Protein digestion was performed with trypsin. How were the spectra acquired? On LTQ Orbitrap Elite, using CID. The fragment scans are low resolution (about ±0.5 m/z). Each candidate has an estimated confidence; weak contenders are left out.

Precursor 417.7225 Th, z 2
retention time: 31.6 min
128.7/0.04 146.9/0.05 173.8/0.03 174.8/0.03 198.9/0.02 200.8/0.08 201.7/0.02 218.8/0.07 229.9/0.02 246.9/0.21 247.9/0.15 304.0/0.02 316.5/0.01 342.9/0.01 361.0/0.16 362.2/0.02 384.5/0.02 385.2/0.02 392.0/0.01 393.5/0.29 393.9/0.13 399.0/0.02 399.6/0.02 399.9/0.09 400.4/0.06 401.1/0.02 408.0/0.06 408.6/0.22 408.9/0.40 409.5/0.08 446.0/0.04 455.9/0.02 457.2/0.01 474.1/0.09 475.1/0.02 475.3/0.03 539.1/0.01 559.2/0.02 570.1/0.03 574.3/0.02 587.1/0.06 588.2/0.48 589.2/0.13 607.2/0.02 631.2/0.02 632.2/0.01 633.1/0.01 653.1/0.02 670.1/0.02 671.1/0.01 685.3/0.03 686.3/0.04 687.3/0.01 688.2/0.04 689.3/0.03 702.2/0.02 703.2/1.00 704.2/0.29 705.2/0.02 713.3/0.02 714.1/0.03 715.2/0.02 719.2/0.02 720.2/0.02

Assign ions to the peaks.
- 146.9: y1 +K
- 588.2: y5
- 703.2: y6 +D
- 246.9: b2 +MD
- 587.1: b5 +NLL
- 688.2: b6 +T
- 685.3: y6-H2O
- 686.3: y6-NH3
- 218.8: a2
- 446.0: a4
- 361.0: y3 or b3
- 474.1: y4 or b4
- 408.9: p-H2O(2+)
- 589.2: y5 13C
- 687.3: y6-NH3 13C
- 704.2: y6 13C

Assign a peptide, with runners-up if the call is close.
MDNLLTK [99%]

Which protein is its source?
Carbohydrate kinase (A4U53_11490, A0A179C1Q5, Rhizobium leguminosarum), residues 261 to 267 (not unique: other genes encoding it, 16).

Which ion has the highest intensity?
m/z 703.2 is labelled y6, which refers to the last 6 residues (DNLLTK), charge 1+.

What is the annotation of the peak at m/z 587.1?
The identity of the m/z 587.1 peak is b5: the first 5 residues (MDNLL), charge 1+.